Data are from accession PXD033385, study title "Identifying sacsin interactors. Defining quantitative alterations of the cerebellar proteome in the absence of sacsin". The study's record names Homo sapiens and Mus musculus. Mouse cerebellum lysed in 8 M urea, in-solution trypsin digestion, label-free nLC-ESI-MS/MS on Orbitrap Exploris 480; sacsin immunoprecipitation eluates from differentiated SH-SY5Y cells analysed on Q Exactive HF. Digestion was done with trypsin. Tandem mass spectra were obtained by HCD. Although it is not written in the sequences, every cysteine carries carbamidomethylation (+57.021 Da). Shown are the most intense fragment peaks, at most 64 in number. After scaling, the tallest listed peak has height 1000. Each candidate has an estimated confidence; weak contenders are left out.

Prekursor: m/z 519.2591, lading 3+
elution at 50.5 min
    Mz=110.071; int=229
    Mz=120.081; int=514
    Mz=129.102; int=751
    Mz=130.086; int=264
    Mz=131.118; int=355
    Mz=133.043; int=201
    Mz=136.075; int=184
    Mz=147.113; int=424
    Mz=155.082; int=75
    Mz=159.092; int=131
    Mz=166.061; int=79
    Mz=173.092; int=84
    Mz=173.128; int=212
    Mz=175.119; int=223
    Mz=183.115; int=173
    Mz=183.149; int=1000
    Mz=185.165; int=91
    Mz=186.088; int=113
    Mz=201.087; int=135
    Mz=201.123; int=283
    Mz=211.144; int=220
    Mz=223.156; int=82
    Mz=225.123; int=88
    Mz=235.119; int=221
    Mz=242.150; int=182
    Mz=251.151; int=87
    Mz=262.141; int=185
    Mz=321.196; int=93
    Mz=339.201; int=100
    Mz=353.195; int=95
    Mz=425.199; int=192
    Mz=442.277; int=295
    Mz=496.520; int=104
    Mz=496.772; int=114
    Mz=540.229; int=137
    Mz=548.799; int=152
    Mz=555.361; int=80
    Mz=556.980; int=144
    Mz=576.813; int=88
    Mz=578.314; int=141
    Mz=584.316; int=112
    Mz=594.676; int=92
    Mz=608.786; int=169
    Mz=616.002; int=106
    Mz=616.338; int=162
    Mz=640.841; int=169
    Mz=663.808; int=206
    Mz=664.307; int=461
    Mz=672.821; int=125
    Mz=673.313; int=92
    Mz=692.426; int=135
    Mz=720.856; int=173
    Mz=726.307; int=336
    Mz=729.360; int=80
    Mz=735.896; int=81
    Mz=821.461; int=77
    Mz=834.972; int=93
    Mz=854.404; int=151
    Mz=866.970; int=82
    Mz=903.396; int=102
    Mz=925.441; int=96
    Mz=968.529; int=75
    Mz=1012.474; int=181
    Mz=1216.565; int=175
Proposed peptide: EVCAGAFEHLPGLR
How sure: 0.99
Modifications: only the fixed ones
Bonds covered: 8 of 13
Protein: Trophoblast glycoprotein (Tpbg, Q9Z0L0)
Neutral mass: 1554.755 Da
Fragment assignments: 110.071 Imm-H, 120.081 Imm-F, 133.043 Imm-C(cam), 175.119 y1, 201.123 a2, 442.277 y4, 548.799 y10 2+, 555.361 y5, 584.316 y11 2+, 692.426 y6, 821.461 y7, 968.529 y8